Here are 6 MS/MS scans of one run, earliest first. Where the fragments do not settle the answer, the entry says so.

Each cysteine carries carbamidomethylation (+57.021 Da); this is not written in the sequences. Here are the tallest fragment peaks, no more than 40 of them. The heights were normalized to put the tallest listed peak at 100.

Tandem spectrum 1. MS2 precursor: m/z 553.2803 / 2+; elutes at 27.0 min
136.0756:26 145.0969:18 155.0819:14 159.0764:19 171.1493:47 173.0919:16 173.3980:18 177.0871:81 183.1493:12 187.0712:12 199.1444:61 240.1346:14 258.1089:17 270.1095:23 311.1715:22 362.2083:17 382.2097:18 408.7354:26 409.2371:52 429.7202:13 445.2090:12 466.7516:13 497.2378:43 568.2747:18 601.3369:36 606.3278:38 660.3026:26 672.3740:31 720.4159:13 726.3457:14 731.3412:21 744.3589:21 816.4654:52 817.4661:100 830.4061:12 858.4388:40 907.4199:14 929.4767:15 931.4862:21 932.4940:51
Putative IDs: no confident match

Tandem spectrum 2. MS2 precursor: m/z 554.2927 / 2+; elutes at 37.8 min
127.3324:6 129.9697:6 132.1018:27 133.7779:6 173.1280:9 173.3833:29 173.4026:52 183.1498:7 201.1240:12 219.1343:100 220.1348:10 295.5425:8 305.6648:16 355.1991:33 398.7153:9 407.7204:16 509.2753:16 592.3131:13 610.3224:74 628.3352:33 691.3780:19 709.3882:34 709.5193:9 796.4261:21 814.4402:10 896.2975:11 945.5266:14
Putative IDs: no peptide assigned

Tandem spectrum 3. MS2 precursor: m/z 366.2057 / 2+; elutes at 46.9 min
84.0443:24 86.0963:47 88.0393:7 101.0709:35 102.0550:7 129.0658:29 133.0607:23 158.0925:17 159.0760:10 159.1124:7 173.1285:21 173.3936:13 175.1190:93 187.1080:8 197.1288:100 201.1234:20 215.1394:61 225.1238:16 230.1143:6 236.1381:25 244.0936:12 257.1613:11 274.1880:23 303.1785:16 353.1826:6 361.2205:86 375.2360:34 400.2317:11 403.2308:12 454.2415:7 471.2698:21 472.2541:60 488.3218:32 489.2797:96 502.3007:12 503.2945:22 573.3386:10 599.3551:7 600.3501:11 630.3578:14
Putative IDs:
* TGAVIDR (confidence 85%)
Fragment ions:
- y1, 175.12
- y3, 403.23
- y4, 502.30
- y5, 573.34
- y6, 630.36
- b2, 159.08
- b3, 230.11
- y1-NH3, 158.09
- imm(L/I), 86.10
- imm(D), 88.04

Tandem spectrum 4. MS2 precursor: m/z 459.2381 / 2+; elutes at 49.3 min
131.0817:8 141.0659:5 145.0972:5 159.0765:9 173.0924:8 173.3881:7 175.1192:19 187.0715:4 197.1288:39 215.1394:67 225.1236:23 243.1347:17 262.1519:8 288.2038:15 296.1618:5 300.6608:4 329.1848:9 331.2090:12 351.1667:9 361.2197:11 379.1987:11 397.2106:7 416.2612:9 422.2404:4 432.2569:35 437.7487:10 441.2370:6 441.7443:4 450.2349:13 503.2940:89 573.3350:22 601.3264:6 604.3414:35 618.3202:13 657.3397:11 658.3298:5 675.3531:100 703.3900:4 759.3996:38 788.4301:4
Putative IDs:
* ELGDSQIR (confidence 99%)
Fragment ions:
- y1, 175.12
- y2, 288.20
- y3, 416.26
- y4, 503.29
- y5, 618.32
- y7, 788.43
- b2, 243.13
- y5-H2O++, 300.66
- y6-H2O, 657.34
- b2-H2O, 225.12
- a2, 215.14
- p-H2O++, 450.23
- internal SQI, 329.18

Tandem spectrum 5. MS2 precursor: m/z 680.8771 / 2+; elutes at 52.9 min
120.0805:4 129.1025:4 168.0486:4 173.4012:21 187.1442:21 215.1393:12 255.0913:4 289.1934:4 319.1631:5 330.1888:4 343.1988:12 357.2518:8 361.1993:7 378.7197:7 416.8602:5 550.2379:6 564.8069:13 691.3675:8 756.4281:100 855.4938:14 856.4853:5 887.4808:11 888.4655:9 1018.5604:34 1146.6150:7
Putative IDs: unassigned

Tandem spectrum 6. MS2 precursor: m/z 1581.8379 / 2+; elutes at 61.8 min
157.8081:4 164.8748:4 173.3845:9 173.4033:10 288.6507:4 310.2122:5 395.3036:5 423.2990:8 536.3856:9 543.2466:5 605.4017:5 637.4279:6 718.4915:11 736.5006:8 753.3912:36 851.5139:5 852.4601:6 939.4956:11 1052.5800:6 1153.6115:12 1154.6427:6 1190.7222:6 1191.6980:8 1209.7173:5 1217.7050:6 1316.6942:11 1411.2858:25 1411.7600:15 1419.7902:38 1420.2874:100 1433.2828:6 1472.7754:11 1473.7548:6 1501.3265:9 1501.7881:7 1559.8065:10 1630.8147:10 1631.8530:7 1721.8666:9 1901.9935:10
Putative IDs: not identified

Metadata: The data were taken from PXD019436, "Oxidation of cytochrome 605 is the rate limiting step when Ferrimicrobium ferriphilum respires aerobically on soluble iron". Species of origin: Ferrimicrobium acidiphilum DSM 19497. Enzyme: trypsin. The mass spectrometer used was Orbitrap Fusion, with HCD as the fragmentation method.